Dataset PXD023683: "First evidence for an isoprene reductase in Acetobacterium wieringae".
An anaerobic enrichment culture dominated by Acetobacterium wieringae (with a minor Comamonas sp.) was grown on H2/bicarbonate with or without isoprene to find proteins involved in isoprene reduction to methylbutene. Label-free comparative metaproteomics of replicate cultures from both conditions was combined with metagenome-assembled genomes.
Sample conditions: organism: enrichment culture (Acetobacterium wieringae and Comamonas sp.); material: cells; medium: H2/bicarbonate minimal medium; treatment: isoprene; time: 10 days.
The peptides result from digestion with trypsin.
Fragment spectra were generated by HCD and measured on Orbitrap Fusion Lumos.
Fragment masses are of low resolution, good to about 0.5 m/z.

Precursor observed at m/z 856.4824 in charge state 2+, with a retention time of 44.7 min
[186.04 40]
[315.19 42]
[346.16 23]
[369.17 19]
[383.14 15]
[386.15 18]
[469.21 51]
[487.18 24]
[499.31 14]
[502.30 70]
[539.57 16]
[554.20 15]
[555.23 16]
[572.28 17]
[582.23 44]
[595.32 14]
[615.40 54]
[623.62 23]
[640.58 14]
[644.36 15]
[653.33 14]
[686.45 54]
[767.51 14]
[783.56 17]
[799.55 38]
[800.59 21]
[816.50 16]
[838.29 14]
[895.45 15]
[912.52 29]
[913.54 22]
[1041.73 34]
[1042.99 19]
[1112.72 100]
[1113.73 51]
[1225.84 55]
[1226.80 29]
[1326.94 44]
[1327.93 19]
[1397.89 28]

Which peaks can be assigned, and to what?
y3 +QAK = 346.16 | y5 +GV = 502.30 | y6 +L = 615.40 | y7 +A = 686.45 | y8 +L = 799.55 | y9 +L = 912.52 | y10 +E = 1041.73 | y11 +A = 1112.72 | y12 +I = 1225.84 | y13 +T = 1326.94 | y14 +A = 1397.89 | b2 +NA = 186.04 | b3 +E = 315.19 | b4 +A = 386.15 | b5 +T = 487.18 | b9 = 913.54 | b4-NH3 = 369.17 | b5-H2O = 469.21 | b6-H2O = 582.23 | b7-H2O = 653.33 | b9-H2O = 895.45 | a6 = 572.28 | y8 iso1 = 800.59 | y11 iso1 = 1113.73 | y12 iso1 = 1226.80 | y13 iso1 = 1327.93

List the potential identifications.
NAEATIAELLALGVQAK [99%]

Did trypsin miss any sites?
Zero missed sites.

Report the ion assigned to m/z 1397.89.
It is y14 at m/z 1397.89: the last 14 residues (ATIAELLALGVQAK), charge 1+.